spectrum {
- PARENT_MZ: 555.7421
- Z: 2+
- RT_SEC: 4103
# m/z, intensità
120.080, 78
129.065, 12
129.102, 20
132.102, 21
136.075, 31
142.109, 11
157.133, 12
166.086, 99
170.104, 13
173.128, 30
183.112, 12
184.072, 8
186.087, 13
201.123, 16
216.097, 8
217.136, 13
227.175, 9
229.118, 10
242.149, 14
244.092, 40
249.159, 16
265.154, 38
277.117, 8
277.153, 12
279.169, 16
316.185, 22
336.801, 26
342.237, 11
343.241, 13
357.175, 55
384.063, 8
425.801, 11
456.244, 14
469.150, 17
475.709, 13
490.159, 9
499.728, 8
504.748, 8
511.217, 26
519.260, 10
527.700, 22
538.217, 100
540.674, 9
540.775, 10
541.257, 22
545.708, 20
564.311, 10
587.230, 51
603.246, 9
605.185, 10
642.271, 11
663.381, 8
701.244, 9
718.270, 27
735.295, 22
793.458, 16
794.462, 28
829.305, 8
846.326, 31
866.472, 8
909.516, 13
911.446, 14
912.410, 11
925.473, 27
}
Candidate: NEIDDMQVF [secure, 99%]
Mods: none | Chemical formula: C47H71N11O18S | Calculated monoisotopic mass: 1109.4699 Da | Precursor mass error: -0.3 ppm | Share of listed intensity explained: 35% | Bonds covered: 6 of 8 | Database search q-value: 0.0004 | Protein's organism: Homo sapiens
Marked peaks: 166.086 y1; 120.080 immonium F; 357.175 b3; 587.230 b5; 244.092 b2; 265.154 y2; 846.326 b7; 718.270 b6; 701.244 b6-NH3; 490.159 internal-DDMQ; 216.097 a2; 829.305 b7-NH3

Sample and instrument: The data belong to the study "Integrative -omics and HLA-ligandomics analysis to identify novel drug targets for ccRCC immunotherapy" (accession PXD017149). The sample under study is from Homo sapiens. Sample details: material: tumor tissue; clinical group: clear cell renal cell carcinoma; extract: HLA class I peptides (W6/32 immunoprecipitation). Peptides analyzed as is, no protease digest. Instrument: LTQ Orbitrap; fragmentation: HCD.